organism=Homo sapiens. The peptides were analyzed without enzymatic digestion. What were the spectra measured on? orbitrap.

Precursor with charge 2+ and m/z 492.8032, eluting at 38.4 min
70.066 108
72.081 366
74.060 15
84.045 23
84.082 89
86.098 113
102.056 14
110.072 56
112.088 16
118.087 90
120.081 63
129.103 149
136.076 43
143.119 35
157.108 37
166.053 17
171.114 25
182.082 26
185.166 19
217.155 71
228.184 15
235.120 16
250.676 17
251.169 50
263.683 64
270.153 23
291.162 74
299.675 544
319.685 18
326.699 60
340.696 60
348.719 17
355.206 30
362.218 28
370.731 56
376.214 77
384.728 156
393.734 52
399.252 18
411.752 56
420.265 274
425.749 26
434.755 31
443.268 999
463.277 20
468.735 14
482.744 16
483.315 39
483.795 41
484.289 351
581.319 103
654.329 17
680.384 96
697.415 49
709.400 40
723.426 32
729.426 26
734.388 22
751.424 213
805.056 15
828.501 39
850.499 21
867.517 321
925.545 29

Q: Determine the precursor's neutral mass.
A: Applying (m/z − 1.00728) × 2 yields 983.592 Da.

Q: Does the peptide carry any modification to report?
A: No modifications to list.

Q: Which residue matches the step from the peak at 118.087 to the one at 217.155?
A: The residue matching the gap of 99.068 is valine (V), residue mass 99.068.

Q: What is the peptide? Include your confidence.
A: RVARDVAVV
Estimated probability: 0.99
Runners-up: n/a

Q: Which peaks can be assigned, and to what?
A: immonium V at 72.081; immonium R-17 at 112.088; y1 at 118.087; internal VA-28 at 143.119; internal VA at 171.114; y2 at 217.155; a2 at 228.184; b5-17^2+ at 291.162; b5^2+ at 299.675; b6-17^2+ at 340.696; b7-17^2+ at 376.214; b7^2+ at 384.728; b8-17^2+ at 425.749; b4 at 483.315; prec-18^2+ at 483.795; prec-17^2+ at 484.289; b5-17 at 581.319; b6-17 at 680.384; b6 at 697.415; y7 at 729.426; b7-17 at 751.424; y8 at 828.501; b8 at 867.517

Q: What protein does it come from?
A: V-type proton ATPase subunit S1 (ATP6AP1, Q15904), residues 228 to 236.

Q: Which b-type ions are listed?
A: b4, b5, b6, b7 and b8.